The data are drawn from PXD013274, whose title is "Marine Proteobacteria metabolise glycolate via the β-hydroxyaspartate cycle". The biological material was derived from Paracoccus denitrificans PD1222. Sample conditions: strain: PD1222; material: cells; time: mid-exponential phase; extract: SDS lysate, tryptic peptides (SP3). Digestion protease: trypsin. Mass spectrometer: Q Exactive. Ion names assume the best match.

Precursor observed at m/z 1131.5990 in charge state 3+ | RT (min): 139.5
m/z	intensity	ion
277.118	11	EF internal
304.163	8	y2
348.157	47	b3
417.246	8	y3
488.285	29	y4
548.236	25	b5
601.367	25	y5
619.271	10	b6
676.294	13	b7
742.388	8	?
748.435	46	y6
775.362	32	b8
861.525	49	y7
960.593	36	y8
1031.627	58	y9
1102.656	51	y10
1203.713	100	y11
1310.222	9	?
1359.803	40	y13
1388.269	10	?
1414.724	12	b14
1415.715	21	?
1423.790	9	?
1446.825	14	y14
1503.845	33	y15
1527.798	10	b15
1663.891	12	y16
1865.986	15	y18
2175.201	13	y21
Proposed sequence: AEFEAAGVDLSKPVITTC(cam)GSGVTAAVLFLALER
Match confidence: 0.99
Could also be: none
PTMs: carbamidomethylation on C18; Theoretical neutral mass: 3391.7697 Da; Error: +1.6 ppm; Share of listed intensity explained: 92%; Bond coverage: 22 of 32; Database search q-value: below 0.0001; Source protein: 3-mercaptopyruvate sulfurtransferase (Pden_0631, A1AZP9); Precursor neutral mass: 3391.775 Da